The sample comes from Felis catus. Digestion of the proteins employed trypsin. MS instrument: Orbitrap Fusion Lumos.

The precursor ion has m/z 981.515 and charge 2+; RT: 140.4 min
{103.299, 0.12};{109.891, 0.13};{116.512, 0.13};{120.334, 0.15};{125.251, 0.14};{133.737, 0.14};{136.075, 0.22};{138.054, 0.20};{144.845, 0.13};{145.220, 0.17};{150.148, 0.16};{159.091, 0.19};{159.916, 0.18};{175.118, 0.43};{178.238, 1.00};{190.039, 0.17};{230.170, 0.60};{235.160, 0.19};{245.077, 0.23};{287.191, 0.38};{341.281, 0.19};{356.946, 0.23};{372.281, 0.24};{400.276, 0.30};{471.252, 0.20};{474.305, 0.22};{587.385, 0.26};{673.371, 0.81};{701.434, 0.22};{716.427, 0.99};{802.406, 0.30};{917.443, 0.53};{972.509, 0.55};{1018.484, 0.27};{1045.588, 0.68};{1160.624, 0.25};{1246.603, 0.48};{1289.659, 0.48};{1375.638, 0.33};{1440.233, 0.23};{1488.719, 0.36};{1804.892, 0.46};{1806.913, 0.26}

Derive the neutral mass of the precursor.
Take the m/z, subtract 1.00728, multiply what remains by 2, and you get 1961.015 Da.

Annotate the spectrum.
175.118 is y1 | 474.305 is y4 | 587.385 is y5 | 716.427 is y6 | 1045.588 is y9 | 1160.624 is y10 | 1289.659 is y11 | 287.191 is b1 | 400.276 is b2 | 673.371 is b5 | 802.406 is b6 | 917.443 is b7 | 1018.484 is b8 | 1246.603 is b10 | 1375.638 is b11 | 1488.719 is b12 | 372.281 is a2 | 972.509 is parent-H2O++ | 245.077 is internal-DE | 230.170 is intact tag

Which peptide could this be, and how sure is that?
[+229.1629]-GLGTDEDTLDEILVSR (0.99)

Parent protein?
Annexin (ANXA1, A0ABI7YAP7), residues 148 to 163; number of other genes with the same peptide: 1.

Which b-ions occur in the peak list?
b1, b2, b5, b6, b7, b8, b10, b11 and b12.